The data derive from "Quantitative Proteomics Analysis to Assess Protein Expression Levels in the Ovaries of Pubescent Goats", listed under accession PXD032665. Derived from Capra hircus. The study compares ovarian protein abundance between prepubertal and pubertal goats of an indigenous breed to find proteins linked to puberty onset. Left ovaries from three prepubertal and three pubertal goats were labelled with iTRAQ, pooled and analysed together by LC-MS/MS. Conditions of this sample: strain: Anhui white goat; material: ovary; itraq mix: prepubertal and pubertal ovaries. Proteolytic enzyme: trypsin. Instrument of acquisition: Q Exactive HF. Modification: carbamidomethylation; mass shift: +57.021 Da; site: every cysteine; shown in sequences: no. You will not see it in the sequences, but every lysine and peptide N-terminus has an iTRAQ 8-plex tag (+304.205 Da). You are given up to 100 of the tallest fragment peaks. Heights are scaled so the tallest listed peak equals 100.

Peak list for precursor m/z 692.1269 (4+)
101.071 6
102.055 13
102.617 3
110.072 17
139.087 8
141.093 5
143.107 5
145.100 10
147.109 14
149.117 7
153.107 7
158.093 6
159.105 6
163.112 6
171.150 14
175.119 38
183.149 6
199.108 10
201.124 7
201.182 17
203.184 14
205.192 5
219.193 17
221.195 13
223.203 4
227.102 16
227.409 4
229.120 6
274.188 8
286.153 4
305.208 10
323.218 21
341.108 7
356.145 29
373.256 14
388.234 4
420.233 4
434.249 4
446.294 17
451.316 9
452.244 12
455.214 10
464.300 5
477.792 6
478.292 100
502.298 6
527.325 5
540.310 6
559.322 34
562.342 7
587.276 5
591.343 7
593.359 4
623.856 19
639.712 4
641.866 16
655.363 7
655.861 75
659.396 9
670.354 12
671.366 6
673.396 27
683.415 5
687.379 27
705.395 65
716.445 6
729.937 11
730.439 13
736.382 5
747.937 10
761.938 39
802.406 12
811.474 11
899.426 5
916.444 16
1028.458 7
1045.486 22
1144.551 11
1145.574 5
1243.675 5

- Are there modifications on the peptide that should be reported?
  Yes, the peptide carries oxidation on M1.

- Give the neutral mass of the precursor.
  The neutral mass is 2764.478 Da, from (m/z − 1.00728) × 4.

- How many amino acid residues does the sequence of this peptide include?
  19 residues long.

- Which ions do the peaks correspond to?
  {"y1 +R": 175.12, "y2 +V": 274.19, "y3 +V": 373.26, "y4 +E": 502.30, "y5 +G": 559.32, "y6 +Q": 687.38, "y7 +D": 802.41, "y8 +N": 916.44, "y9 +E": 1045.49, "y10 +V": 1144.55, "b1 +M[+15.9949]": 452.24, "b3^2 +AK": 478.29, "b5^2 +PE": 591.34, "b6^2 +E": 655.86, "b7^2 +V": 705.40, "b8^2 +L": 761.94, "b9^2 +V": 811.47, "y1-17": 158.09, "y6-17": 670.35, "y8-17": 899.43, "y9-17": 1028.46, "internal-PE-28": 199.11, "internal-PE": 227.10, "internal-PEE": 356.15, "internal-PEEV": 455.21, "internal-AKPE": 730.44, "imm Q": 101.07, "imm E": 102.06}

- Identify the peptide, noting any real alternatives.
  M[+15.9949]AKPEEVLVVENDQGEVVR (prob. 99%)